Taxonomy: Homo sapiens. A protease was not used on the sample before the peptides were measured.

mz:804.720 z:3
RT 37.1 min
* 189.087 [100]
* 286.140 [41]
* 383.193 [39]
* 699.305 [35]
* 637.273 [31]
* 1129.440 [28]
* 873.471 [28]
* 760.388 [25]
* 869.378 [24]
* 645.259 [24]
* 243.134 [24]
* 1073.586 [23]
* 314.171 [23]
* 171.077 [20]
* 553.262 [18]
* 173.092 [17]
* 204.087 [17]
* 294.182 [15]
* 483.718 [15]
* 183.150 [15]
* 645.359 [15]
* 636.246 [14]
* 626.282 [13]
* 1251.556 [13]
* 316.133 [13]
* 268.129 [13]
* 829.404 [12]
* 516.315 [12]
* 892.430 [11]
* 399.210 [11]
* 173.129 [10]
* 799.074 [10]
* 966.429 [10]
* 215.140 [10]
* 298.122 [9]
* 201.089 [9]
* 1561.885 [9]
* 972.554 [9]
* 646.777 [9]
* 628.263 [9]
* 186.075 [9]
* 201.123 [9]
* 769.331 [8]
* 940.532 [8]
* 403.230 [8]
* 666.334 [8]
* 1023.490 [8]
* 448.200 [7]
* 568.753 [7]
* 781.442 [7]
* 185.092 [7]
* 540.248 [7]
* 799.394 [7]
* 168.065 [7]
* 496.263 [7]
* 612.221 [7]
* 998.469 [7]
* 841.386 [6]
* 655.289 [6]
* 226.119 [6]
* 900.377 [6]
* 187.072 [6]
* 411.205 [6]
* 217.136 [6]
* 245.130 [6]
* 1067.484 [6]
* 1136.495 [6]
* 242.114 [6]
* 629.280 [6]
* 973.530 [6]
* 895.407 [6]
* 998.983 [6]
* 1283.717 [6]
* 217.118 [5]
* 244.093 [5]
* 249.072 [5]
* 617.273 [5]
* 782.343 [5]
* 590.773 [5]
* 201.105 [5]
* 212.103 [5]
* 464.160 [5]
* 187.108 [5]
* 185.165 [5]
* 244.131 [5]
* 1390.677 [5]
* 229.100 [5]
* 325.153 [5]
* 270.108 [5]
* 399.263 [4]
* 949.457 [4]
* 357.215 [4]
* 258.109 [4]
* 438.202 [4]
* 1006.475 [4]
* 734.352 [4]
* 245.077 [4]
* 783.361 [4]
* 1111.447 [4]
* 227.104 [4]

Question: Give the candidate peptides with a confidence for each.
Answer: MTDGLHNMGGDPITVIDEIRDL
Probability: 99%

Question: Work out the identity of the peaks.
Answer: int. GDP at 270.108 | int. DGL at 286.140 | int. GDPI at 383.193 | y(3) at 403.230 | y(4) at 516.315 | b(6)-18 at 637.273 | y(5) at 645.359 | b(6) at 655.289 | y(6) at 760.388 | b(7) at 769.331 | y(7) at 873.471 | b(8) at 900.377 | y(9) at 1073.586 | b(11)-18 at 1111.447 | b(11) at 1129.440 | y(11) at 1283.717

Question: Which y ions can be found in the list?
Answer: y3, y4, y5, y6, y7, y9 and y11.